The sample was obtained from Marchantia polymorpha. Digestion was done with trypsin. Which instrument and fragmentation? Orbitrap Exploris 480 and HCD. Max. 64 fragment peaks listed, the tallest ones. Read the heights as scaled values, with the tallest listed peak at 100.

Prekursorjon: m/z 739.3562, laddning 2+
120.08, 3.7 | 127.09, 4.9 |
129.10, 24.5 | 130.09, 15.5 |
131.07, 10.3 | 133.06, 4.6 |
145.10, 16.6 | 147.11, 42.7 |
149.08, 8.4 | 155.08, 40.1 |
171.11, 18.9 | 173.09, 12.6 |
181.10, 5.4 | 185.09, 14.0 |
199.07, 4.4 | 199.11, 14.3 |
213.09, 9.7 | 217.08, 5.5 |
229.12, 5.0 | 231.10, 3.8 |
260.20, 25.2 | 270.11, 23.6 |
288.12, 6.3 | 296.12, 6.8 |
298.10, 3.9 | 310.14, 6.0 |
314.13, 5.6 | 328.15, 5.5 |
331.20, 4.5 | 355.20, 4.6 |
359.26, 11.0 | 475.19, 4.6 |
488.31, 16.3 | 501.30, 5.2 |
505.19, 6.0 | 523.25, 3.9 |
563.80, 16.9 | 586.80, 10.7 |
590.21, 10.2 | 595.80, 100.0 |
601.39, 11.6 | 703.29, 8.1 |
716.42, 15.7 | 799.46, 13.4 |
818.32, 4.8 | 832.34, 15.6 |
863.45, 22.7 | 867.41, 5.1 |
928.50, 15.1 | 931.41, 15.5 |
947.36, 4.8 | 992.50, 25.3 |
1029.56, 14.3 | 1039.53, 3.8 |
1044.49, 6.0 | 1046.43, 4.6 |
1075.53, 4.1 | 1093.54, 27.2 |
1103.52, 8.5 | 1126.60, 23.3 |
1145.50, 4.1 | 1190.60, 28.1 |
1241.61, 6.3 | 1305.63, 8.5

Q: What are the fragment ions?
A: 129.10 (y(1)-H2O); 130.09 (y(1)-NH3); 145.10 (a(2)); 147.11 (y(1)); 155.08 (b(2)-H2O); 171.11 (int. PT-CO); 173.09 (b(2)); 181.10 (int. PT-H2O); 185.09 (int. DP-CO); 199.07 (int. TD-H2O); 199.11 (int. PT); 213.09 (int. DP); 217.08 (int. TD); 229.12 (int. DI); 231.10 (int. TE); 260.20 (y(2)); 270.11 (b(3)-H2O); 288.12 (b(3)); 296.12 (int. TDP-H2O); 310.14 (int. PTE-H2O); 314.13 (int. TDP); 328.15 (int. PTE); 359.26 (y(3)); 475.19 (int. PTEM[Oxidation]); 488.31 (y(4)); 505.19 (int. EM[Oxidation]DI); 563.80 (y(10)-CH4SO^2); 586.80 (y(10)-H2O^2); 590.21 (int. PTEM[Oxidation]D); 595.80 (y(10)^2); 601.39 (y(5)); 703.29 (int. PTEM[Oxidation]DI); 716.42 (y(6)); 799.46 (y(7)-CH4SO); 863.45 (y(7)); 928.50 (y(8)-CH4SO); 992.50 (y(8)); 1075.53 (y(9)-H2O); 1093.54 (y(9)); 1126.60 (y(10)-CH4SO); 1190.60 (y(10)); 1305.63 (y(11))

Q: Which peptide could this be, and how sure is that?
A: ATDPTEM[Oxidation]DIEVIK - high, 99%